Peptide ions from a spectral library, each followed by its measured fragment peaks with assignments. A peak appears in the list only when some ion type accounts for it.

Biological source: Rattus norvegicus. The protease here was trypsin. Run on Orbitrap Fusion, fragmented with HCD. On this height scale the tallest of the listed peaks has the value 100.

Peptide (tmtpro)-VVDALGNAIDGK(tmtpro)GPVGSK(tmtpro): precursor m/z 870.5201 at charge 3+
	m/z 305.214: 89 [tag ion]
	m/z 376.288: 36 [a1]
	m/z 404.283: 100 [b1]
	m/z 451.320: 78 [y1]
	m/z 503.351: 32 [b2]
	m/z 538.352: 55 [y2]
	m/z 595.373: 76 [y3]
	m/z 618.378: 85 [b3]
	m/z 640.913: 13 [y7++]
	m/z 669.423: 80 [y8++]
	m/z 689.415: 65 [b4]
	m/z 726.937: 12 [y9++]
	m/z 727.442: 19 [y9++ 13C]
	m/z 784.488: 29 [b5-H2O]
	m/z 791.494: 31 [y5]
	m/z 802.499: 34 [b5]
	m/z 848.515: 67 [y6]
	m/z 859.520: 15 [b6]
	m/z 881.520: 21 [b12++]
	m/z 910.032: 12 [b13++]
	m/z 973.562: 18 [b7]
	m/z 1008.091: 15 [b15++]
	m/z 1044.600: 23 [b8]
	m/z 1157.683: 18 [b9]
	m/z 1272.712: 32 [b10]
	m/z 1337.836: 15 [y8]
Confidence: almost certain